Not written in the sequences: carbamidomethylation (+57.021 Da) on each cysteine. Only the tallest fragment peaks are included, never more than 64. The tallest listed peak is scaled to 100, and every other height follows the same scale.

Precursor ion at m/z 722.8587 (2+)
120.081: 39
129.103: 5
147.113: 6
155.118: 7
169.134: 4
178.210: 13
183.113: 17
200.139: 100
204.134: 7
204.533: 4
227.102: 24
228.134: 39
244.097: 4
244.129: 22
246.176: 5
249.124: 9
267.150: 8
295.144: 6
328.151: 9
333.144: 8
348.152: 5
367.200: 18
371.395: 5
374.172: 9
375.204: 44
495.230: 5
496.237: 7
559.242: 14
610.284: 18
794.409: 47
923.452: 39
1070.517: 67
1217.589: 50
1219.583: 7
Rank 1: NLFFEALNEYGK (very strong)
Chemical formula: C68H97N15O20 | Mass error: -0.4 ppm
Matched peaks: [(200.139, "a2+"), (1070.517, "y9+"), (1217.589, "y10+"), (794.409, "y7+"), (375.204, "b3+"), (923.452, "y8+"), (120.081, "immonium F"), (228.134, "b2+"), (367.200, "y3+"), (610.284, "y5+"), (267.150, "int FF-CO"), (496.237, "y4+"), (204.134, "y2+"), (147.113, "y1+"), (295.144, "int FF"), (129.103, "y1-H2O+")]

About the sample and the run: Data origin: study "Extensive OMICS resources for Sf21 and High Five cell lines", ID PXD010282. The study covers Spodoptera frugiperda and Trichoplusia ni. Sample conditions: strain: High Five; material: cells; extract: tryptic peptides, high pH reversed-phase prefractionated; method: MaxQuant Andromeda peak list, HCD FTMS. The enzyme used for digestion was trypsin. Fragments with a clear isotope pattern were recalculated as singly charged ions.